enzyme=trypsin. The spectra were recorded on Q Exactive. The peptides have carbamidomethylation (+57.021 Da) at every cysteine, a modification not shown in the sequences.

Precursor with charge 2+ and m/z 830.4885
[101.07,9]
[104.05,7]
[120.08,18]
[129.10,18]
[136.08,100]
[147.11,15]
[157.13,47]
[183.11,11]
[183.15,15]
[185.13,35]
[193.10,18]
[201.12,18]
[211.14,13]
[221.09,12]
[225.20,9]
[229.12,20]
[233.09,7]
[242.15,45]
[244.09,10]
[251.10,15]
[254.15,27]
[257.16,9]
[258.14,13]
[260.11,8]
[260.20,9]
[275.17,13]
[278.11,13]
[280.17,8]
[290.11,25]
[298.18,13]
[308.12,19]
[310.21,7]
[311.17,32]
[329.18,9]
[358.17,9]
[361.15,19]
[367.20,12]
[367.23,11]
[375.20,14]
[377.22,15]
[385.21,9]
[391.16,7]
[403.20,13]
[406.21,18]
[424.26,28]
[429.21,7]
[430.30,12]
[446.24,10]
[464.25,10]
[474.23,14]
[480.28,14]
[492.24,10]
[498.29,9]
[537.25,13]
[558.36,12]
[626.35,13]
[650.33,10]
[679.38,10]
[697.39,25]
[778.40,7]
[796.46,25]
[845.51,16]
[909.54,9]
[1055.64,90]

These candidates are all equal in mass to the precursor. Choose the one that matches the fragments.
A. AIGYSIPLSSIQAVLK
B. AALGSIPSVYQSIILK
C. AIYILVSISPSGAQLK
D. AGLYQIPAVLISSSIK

A fits best.

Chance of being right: 95%
Identified fragments:
- Y immonium, 136.08
- y10, 1055.64
- a2, 157.13
- b3, 242.15
- b2, 185.13
- int SIQ-H2O, 311.17
- int GYS-H2O, 290.11
- int GYS, 308.12
- y1-H2O, 129.10
- y8, 845.51
- y1, 147.11
- b5-H2O, 474.23
- int PLSSIQ, 626.35
- int SIP, 298.18
- y4, 430.30
- y5, 558.36
- b5, 492.24
- a5, 464.25
- int SIQ, 329.18
- int PLSS, 385.21
- Q immonium, 101.07
- int PLSSI, 498.29
- y2, 260.20
- int SIP-H2O, 280.17